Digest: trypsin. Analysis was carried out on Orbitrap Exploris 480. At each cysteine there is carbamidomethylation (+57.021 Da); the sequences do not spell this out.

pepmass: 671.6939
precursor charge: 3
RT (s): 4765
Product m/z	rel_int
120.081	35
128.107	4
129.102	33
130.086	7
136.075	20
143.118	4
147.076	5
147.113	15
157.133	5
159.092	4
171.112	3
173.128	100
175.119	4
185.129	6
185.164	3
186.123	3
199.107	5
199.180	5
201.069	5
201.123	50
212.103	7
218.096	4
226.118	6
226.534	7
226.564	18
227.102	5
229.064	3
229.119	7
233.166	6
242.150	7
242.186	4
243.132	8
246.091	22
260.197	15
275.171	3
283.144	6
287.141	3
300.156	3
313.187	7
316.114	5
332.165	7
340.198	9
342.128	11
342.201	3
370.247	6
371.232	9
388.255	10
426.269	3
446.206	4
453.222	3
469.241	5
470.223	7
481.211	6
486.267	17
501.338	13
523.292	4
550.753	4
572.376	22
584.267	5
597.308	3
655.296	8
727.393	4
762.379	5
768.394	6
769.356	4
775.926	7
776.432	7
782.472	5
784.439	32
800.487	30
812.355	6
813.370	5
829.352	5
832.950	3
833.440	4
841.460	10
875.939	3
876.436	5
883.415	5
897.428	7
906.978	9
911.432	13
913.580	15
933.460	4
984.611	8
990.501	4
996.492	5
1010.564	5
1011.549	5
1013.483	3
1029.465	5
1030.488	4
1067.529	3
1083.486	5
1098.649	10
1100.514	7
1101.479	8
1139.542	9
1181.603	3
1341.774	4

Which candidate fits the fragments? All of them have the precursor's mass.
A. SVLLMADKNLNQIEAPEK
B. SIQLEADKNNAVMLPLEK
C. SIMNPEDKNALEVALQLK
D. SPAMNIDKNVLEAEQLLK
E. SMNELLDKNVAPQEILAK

Choose C, SIMNPEDKNALEVALQLK.

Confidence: 0.99
Assignments: 173.128: a2; 201.123: b2; 129.102: y1-H2O; 784.439: y14++; 800.487: y7; 572.376: y5; 246.091: int. MN; 147.113: y1; 260.197: y2; 501.338: y4; 342.128: int. PED; 1098.649: y10; 388.255: y3; 841.460: y15++; 906.978: y16++; 371.232: y3-NH3; 984.611: y9; 243.132: int. LE; 470.223: int. PEDK; 313.187: int. ALQ; 242.150: int. LQ; 776.432: y14-NH3++ isotope; 332.165: b3; 229.119: int. EV; 775.926: y14-NH3++; 130.086: y1-NH3; 212.103: int. NP; 185.129: int. AL; 370.247: y3-H2O; 227.102: int. PE; 199.107: int. PE-CO; 584.267: int. PEDKN; 157.133: int. AL-CO; 1083.486: b10-NH3; 1029.465: b9; 782.472: y7-H2O; 218.096: int. MN-CO; 1341.774: y12; 446.206: b4; 242.186: y2-H2O; 550.753: b10++; 727.393: y13-NH3++; 143.118: int. VA-CO; 300.156: int. EVA; 171.112: int. VA; 832.950: y15-NH3++; 426.269: int. ALQL; 342.201: int. LEV